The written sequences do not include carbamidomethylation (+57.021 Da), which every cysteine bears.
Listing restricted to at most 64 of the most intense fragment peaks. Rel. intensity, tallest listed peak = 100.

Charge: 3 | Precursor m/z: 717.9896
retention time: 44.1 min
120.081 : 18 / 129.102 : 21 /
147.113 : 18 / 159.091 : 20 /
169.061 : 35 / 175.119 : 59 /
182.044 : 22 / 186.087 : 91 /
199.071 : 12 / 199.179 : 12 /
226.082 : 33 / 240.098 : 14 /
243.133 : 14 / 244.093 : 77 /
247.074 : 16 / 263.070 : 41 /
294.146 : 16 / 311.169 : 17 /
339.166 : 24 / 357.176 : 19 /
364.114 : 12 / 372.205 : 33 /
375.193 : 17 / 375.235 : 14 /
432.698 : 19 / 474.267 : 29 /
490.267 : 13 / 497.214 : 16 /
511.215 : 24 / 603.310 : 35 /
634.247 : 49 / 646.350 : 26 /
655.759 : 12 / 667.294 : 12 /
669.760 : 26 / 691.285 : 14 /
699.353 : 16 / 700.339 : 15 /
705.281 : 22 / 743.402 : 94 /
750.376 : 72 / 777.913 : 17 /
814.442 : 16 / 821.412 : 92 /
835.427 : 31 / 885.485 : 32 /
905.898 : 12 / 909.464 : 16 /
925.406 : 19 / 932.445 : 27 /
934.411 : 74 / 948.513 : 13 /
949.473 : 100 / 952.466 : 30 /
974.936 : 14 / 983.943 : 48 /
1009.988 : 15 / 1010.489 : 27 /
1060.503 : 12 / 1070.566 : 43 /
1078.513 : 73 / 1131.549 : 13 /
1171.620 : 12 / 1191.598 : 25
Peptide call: GQVGGEINVEMDAAPGVDLSR and a calcium ion in place of two protons (+37.947 Da), position not fixed by the fragments
Probability correct: 90%
Neutral mass: 2150.947 Da
Ion assignments: 175.119 [y1], 375.235 [y3], 646.350 [y6], 743.402 [y7], 372.205 [y7²⁺], 814.442 [y8], 885.485 [y9], 1131.549 [y11], 905.898 [y17²⁺], 934.411 [y18²⁺], 983.943 [y19²⁺], 186.087 [b2], 925.406 [y18-H2O²⁺], 974.936 [y19-H2O²⁺], 169.061 [b2-NH3], 511.215 [b6-NH3], 226.082 [internal GGE-H2O], 244.093 [internal GGE], 339.166 [internal EIN-H2O], 357.176 [internal EIN]

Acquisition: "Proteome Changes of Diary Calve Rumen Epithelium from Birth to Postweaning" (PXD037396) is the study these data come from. The biological material was derived from Bos taurus. Recorded for this sample: strain: Holstein; material: rumen epithelium. The sample was digested using trypsin. Tandem mass spectra were obtained on Q Exactive HF by means of HCD fragmentation.